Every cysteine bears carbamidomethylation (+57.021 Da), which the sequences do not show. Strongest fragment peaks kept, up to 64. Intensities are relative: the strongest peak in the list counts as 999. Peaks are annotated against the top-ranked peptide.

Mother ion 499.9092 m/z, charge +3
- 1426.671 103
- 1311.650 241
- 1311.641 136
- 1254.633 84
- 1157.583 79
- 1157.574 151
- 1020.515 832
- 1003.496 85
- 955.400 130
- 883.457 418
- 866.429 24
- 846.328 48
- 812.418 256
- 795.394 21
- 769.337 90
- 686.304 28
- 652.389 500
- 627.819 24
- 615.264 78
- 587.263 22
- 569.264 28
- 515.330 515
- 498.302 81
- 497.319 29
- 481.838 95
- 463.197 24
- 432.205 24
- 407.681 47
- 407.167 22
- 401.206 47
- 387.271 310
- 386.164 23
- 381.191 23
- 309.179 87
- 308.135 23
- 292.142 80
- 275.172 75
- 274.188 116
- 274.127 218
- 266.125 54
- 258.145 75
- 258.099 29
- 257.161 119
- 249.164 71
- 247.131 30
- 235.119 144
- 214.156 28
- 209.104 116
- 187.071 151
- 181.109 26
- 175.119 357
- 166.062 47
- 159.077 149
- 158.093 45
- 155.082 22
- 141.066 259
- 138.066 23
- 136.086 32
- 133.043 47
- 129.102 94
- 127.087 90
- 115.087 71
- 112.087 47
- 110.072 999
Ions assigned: y1 175.119, y2 274.188, y3 387.271, y4 515.330, y5 652.389, y6 812.418, y7 883.457, y8 1020.515, y9 1157.574, y10 1254.633, y10²⁺ 627.819, y11 1311.650, y12 1426.671, b2 187.071, b6 615.264, b6²⁺ 308.135, b7 686.304, b8 846.328, y1-NH3 158.093, y2-NH3 257.161, y4-H2O 497.319, y4-NH3 498.302, y6-NH3 795.394, y7-NH3 866.429, y8-NH3 1003.496, a2 159.077, internal-GP-CO 127.087, internal-GP 155.082, internal-HA-CO 181.109, internal-HA 209.104, internal-PH 235.119, internal-HQ 266.125, internal-GPH 292.142, internal-DGPH 407.167, H immonium 110.072, R-NH3 immonium 112.087, C(cam) immonium 133.043
Peptide call: ADGPHHACHQIVR, probability 99%
Formula: C62H96N24O18S; Calculated mass: 1496.7055 Da; Mass error: +0.2 ppm; Explained intensity: 77%; Bond coverage: 12 of 12; From protein: acylaminoacyl-peptidase (LOC118264495, A0A9R0E7P2); Position in protein: 300-312; Stretches of unproven order: none

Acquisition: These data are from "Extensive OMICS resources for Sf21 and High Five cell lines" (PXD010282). The study's record names Spodoptera frugiperda and Trichoplusia ni. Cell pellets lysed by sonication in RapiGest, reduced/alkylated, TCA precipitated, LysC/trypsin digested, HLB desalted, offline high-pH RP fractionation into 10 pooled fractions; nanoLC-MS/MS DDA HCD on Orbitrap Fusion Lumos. Recorded for this sample: strain: Sf21; material: cells; extract: tryptic peptides, high pH reversed-phase prefractionated; method: MaxQuant Andromeda peak list, HCD FTMS. Digestion of the proteins employed trypsin. Fragment peaks have been charge-reduced to 1+ wherever their charge could be determined.